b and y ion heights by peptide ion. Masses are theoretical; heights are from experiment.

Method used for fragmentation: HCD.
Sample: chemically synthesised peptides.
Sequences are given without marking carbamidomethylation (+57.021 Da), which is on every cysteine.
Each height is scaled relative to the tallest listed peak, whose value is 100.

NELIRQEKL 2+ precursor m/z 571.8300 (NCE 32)
132.102 7 y1
244.093 100 b2
260.197 32 y2
357.177 50 b3
393.745 5 y6 2+
450.287 22 y7 2+
470.261 5 b4
506.283 10 b8 2+
514.809 18 y8 2+
517.298 3 y4
626.362 14 b5
673.399 50 y5
754.421 14 b6
786.483 77 y6
883.463 74 b7
899.567 92 y7
1011.558 10 b8
1028.610 9 y8

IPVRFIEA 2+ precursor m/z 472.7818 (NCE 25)
211.144 4 b2
219.098 4 y2
307.195 2 b5 2+
310.213 1 b3
332.182 1 y3
363.737 2 b6 2+
416.240 100 y7 2+
428.258 15 b7 2+
466.314 1 b4
479.250 1 y4
613.382 7 b5
635.351 4 y5
726.466 13 b6
734.420 15 y6
831.472 46 y7
855.509 7 b7

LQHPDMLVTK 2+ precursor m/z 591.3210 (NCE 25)
147.113 5 y1
242.150 19 b2
248.160 10 y2
347.229 2 y3
379.209 45 b3
402.220 1 y7 2+
467.744 1 b8 2+
470.750 100 y8 2+
518.268 2 b9 2+
534.779 5 y9 2+
706.380 3 y6
722.329 1 b6
803.433 67 y7
835.413 4 b7
934.482 9 b8
940.492 40 y8
1035.529 1 b9

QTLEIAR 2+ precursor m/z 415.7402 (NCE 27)
175.119 26 y1
230.114 8 b2
244.645 1 y4 2+
246.156 54 y2
301.187 9 y5 2+
343.198 2 b3
351.711 1 y6 2+
359.240 80 y3
472.240 1 b4
488.283 100 y4
585.324 1 b5
601.367 88 y5
656.361 1 b6
702.414 20 y6

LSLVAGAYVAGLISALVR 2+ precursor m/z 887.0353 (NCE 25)
175.119 7 y1
201.123 5 b2
274.187 4 y2
314.207 17 b3
387.271 5 y3
413.276 18 b4
458.309 10 y4
484.313 12 b5
541.334 6 b6
545.341 22 y5
612.372 18 b7
658.425 20 y6
680.901 2 y14 2+
730.435 7 y15 2+
771.509 11 y7
775.435 17 b8
786.977 2 y16 2+
828.530 83 y8
874.503 15 b9
899.567 92 y9
945.540 12 b10
998.636 67 y10
1002.562 5 b11
1115.646 5 b12
1161.699 82 y11
1228.730 3 b13
1232.736 26 y12
1289.758 100 y13
1360.795 83 y14
1386.799 1 b15
1459.863 9 y15
1572.947 1 y16

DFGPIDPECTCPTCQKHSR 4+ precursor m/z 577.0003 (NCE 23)
175.119 4 y1
263.103 31 b2
320.124 10 b3
338.503 2 y8 3+
399.210 2 y3
478.873 14 y11 3+
507.251 63 y8 2+
530.261 16 b5
554.238 51 y13 3+
587.266 35 y9 2+
592.580 19 y14 3+
630.275 2 y15 3+
637.790 43 y10 2+
645.288 19 b6
662.626 39 y16 3+
681.633 100 y17 3+
717.805 59 y11 2+
830.853 31 y13 2+
871.383 4 b8
888.367 21 y14 2+
944.909 3 y15 2+

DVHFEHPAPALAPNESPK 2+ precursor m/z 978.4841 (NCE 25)
244.166 33 y2
331.198 29 y3
352.162 34 b3
499.230 24 b4
628.273 67 b5
671.336 56 y6
742.373 22 y7
765.331 100 b6
802.907 15 y15 2+
813.389 6 b15 2+
855.457 8 y8
856.905 18 b16 2+
871.436 31 y16 2+
905.431 4 b17 2+
920.971 37 y17 2+
933.421 28 b8
1023.547 33 y10
1094.584 12 y11
1101.511 4 b10
1191.637 93 y12
1214.595 11 b11
1285.632 26 b12
1328.696 18 y13

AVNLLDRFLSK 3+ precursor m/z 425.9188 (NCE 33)
147.113 66 y1
171.113 51 b2
234.145 33 y2
285.156 12 b3
383.216 12 y6 2+
439.758 20 y7 2+
496.300 39 y8 2+
553.322 100 y9 2+
602.856 14 y10 2+
650.398 14 y5
765.425 29 y6
878.509 40 y7

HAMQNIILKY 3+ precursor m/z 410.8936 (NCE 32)
182.081 96 y1
209.103 70 b2
310.176 100 y2
340.144 64 b3
423.260 34 y3
468.202 56 b4
536.344 22 y4
582.245 94 b5